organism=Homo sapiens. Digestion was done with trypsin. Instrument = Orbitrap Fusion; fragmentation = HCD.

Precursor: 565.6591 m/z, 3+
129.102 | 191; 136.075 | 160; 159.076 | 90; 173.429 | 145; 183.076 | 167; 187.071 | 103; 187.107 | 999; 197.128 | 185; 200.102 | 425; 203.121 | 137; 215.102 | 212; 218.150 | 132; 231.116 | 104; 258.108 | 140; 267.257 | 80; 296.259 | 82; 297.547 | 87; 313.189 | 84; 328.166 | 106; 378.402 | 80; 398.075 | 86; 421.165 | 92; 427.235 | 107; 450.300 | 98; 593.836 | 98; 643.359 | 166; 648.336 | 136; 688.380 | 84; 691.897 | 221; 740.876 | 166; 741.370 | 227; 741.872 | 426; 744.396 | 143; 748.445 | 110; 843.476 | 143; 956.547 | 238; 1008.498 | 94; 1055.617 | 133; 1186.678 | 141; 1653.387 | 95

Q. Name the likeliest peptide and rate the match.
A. AQLPVMVIVTPQDRK
Confidence: firm

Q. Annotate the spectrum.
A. [(643.359, "y5"), (744.396, "y6"), (843.476, "y7"), (956.547, "y8"), (1055.617, "y9"), (1186.678, "y10"), (593.836, "y10++"), (691.897, "y12++"), (748.445, "y13++"), (200.102, "b2"), (313.189, "b3"), (129.102, "y1-H2O"), (183.076, "b2-NH3")]

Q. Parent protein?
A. Nucleolar protein 6 (NOL6, Q9H6R4), residues 942 to 956.